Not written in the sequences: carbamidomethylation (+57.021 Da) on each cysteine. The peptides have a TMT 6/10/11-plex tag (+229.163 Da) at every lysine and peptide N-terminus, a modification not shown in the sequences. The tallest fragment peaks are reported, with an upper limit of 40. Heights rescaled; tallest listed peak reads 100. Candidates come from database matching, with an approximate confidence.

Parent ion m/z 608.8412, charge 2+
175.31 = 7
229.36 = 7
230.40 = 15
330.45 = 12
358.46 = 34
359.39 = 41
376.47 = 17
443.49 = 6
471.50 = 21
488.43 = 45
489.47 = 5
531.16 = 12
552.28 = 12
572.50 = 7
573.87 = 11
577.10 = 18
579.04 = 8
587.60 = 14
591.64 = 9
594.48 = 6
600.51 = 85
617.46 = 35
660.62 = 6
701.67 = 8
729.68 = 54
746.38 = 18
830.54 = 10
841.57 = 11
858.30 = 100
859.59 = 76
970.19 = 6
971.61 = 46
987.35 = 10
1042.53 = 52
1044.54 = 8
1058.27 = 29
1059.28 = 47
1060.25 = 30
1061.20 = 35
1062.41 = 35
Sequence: QLEEEIAR (firm)
PTMs: only the fixed ones; Formula: C49[13C]4H90N13[15N]O18; Theoretical neutral mass: 1215.6662 Da; Mass error: +1.3 ppm; Explained intensity: 48%; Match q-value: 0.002; Protein match: Mitofusin-1 (MFN1, Q8IWA4); Location: 690-697; Species: Homo sapiens; Observed mass: 1215.668 Da; Stretches of unproven order: none
Ion assignments: 175.31 = y1; 229.36 = y2-NH3; 330.45 = a1; 358.46 = b1; 359.39 = y3; 443.49 = a2; 471.50 = b2; 488.43 = y4; 489.47 = y4 M+1; 572.50 = a3; 617.46 = y5; 729.68 = b4; 746.38 = y6; 830.54 = a5; 841.57 = b5-NH3 or y7-H2O; 859.59 = y7; 971.61 = b6; 1042.53 = b7

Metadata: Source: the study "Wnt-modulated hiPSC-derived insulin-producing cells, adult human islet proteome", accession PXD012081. Origin (species): Homo sapiens. The protease used was trypsin. MS instrument: Orbitrap Fusion | fragmentation: CID. The fragment scans are low resolution (about ±0.5 m/z).